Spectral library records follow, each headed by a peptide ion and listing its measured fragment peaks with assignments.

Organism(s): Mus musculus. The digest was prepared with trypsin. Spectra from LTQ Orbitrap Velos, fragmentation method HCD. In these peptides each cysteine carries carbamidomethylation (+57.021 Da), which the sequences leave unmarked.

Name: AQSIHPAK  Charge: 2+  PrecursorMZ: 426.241
<pre>
70.066 | 66 imm P;
72.081 | 100;
84.045 | 37 imm Q-NH3;
84.081 | 70 imm K-NH3;
86.097 | 39 imm L/I;
89.071 | 72;
102.055 | 41;
110.072 | 82 imm H;
116.011 | 31;
129.102 | 81 y1-H2O;
130.086 | 38 y1-NH3;
141.101 | 17;
147.112 | 74 y1;
154.086 | 54;
166.049 | 30;
169.096 | 22;
172.098 | 15;
175.119 | 34;
183.077 | 45 b2-NH3;
196.063 | 75;
197.129 | 33;
200.103 | 29 b2;
210.026 | 24;
212.020 | 61;
214.021 | 27;
214.099 | 29;
218.149 | 19 y2;
235.119 | 21;
307.007 | 40;
312.176 | 16;
315.202 | 99 y3;
320.173 | 33 internal SIH-H2O;
327.975 | 15;
338.182 | 43 internal SIH;
407.221 | 27;
408.909 | 34;
409.906 | 27;
410.894 | 25;
434.248 | 20 y4-H2O;
449.210 | 15
</pre>
Reliability: 99%